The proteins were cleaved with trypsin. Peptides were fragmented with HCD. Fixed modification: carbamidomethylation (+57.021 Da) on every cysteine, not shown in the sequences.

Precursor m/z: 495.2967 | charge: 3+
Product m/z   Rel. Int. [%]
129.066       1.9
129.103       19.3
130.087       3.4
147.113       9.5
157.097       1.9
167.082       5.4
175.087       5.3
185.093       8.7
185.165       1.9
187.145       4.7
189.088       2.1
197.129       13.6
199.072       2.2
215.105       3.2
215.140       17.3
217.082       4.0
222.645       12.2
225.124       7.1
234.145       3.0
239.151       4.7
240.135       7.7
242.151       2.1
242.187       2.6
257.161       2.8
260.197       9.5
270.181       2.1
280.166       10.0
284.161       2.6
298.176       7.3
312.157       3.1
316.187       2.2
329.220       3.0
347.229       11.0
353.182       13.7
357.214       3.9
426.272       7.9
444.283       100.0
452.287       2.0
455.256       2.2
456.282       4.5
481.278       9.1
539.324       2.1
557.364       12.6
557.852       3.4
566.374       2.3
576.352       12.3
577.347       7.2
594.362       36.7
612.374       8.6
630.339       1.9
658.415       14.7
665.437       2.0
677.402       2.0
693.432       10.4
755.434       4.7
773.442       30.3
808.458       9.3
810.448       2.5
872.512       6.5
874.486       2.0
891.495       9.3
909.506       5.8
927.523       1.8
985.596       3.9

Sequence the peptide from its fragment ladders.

The precursor, m/z 495.2967 with charge state 3+, has neutral mass 1482.868 Da.

From the C-terminus, the y series, with water plus one proton (19.018) as its origin:
y1 147.113: +128.095 = K
y2 260.197: +113.084 = L/I
y3 347.229: +87.032 = S
y4 444.283: +97.054 = P
y5 557.364: +113.081 = L/I
y6 658.415: +101.051 = T
y7 773.442: +115.027 = D
y8 872.512: +99.070 = V
y9 985.596: +113.084 = L/I
From the final y ion to the whole peptide (MH+): 498.28 = a gap, left open

b series from the N-terminal end, starting value H+ (1.007):
b(n) 612.374: +611.367 = a gap, left open
b(n) 927.523: +315.149 = a gap, left open

What the steps support is [gap 498.28]LVDTLPSLK; they leave the rest open. Mass does not tell L from I, so L stands for either.

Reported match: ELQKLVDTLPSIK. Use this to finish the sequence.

- ELQK: calculated 498.280, observed 498.28
The whole peptide comes to 1482.866 Da, against 1482.868 measured.

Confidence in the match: 99%
Annotated peaks:
ion	m/z
y1-18	129.103
y1-17	130.087
y1	147.113
int(PS-28)	157.097
int(PS-18)	167.082
int(PS)	185.093
int(DT-28)	189.088
int(DT-18)	199.072
int(VD)	215.105
a2	215.140
int(DT)	217.082
y4^2	222.645
b2-18	225.124
int(LQ)	242.151
y2-18	242.187
int(QK)	257.161
y2	260.197
y5-18^2	270.181
b5-17^2	298.176
y3-18	329.220
y3	347.229
b3-18	353.182
y4-18	426.272
y4	444.283
y12^3	452.287
b8-18^2	455.256
int(KLVD)	456.282
b4-18	481.278
y5	557.364
b5-18	594.362
b5	612.374
y6	658.415
b6-18	693.432
y7-18	755.434
y7	773.442
b7-18	808.458
y8	872.512
b8-18	909.506
b8	927.523
y9	985.596